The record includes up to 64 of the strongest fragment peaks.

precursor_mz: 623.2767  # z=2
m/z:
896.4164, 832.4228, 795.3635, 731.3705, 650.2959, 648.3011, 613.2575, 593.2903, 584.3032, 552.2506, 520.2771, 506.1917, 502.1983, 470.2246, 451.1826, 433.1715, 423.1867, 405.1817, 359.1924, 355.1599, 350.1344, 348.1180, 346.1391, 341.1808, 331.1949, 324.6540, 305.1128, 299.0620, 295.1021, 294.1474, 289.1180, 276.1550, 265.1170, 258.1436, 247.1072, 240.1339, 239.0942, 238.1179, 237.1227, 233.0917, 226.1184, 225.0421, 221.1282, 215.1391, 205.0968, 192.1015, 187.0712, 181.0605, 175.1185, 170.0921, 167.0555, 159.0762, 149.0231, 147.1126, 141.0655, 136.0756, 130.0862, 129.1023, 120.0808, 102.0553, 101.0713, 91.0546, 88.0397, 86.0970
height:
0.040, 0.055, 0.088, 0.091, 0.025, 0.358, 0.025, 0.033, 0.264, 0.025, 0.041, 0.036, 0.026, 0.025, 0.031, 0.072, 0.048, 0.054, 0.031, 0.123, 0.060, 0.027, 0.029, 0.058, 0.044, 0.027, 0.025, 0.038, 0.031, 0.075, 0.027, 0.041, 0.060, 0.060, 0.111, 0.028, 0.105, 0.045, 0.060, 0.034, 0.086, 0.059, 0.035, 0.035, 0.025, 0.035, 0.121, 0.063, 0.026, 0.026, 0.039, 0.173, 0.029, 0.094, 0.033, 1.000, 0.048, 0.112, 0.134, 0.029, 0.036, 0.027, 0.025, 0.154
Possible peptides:
1. DAYTFPQEM[Oxidation]K - 99%
Formula: C55H80N12O19S
Share of listed intensity explained: 72%
Backbone bonds with an ion: 7 of 9
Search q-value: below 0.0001
Precursor neutral mass: 1244.539 Da
Residues the ladder does not order: D1-A2, P6-Q7
Annotation: 147.1126 is y1, 294.1474 is y2, 423.1867 is y3, 648.3011 is y5, 324.6540 is y5++, 795.3635 is y6, 896.4164 is y7, 187.0712 is b2, 350.1344 is b3, 451.1826 is b4, 129.1023 is y1-H2O, 130.0862 is y1-NH3, 359.1924 is y3-CH4SO, 405.1817 is y3-H2O, 584.3032 is y5-CH4SO, 731.3705 is y6-CH4SO, 832.4228 is y7-CH4SO, 433.1715 is b4-H2O, 88.0397 is a1, 159.0762 is a2, 226.1184 is int(PQ), 237.1227 is int(YT-CO), 247.1072 is int(YT-H2O), 265.1170 is int(YT), 355.1599 is int(PQE), 502.1983 is int(PQEM[Oxidation]), 101.0713 is Q immonium, 102.0553 is E immonium, 120.0808 is F immonium, 136.0756 is Y immonium

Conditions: Species: Homo sapiens. Nuclear extracts immunopurified with anti-BRD4 or IgG resin; on-bead Lys-C/glycine protease digest, reduction, alkylation, trypsin digestion; nanoLC (UltiMate 3000 RSLC) Q Exactive, data-dependent top-12 HCD. The sample: material: nuclear extract of leukemia cells; extract: BRD4 immunopurification, on-bead digest. Digestion enzyme: trypsin. MS/MS on Q Exactive, fragmentation by HCD.